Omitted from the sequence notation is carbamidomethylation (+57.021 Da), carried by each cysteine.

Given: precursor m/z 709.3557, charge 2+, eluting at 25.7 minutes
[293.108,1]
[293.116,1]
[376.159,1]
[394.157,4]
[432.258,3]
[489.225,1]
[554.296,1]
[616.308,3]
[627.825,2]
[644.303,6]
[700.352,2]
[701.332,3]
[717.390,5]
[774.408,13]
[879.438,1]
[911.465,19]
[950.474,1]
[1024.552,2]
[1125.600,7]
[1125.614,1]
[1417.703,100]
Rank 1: YETIHGGLDSIGR
How sure: very high
PTMs: none
Theoretical neutral mass: 1416.6997 Da
Precursor error: -2.0 ppm
Share of listed intensity explained: 97%
Backbone bonds with an ion: 7 of 12
Species: Caulobacter vibrioides
Observed mass: 1416.697 Da
Residues the ladder does not order: G7-D9, S10-R13
Fragment annotation: y4 at 432.258; y7 at 717.390; y8 at 774.408; y9 at 911.465; y10 at 1024.552; y11 at 1125.600; y12^2+ at 627.825; b2 at 293.116; b3 at 394.157; b5 at 644.303; b6 at 701.332; y11-18^2+ at 554.296; b4-18 at 489.225; a5 at 616.308; parent-18^2+ at 700.352; parent at 1417.703

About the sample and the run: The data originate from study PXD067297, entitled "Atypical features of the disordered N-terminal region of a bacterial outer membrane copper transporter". The biological material was derived from Caulobacter vibrioides NA1000. Conditions of this sample: strain: NA1000; medium: PYE. Cleavage enzyme: trypsin. The peptides were measured on timsTOF Pro.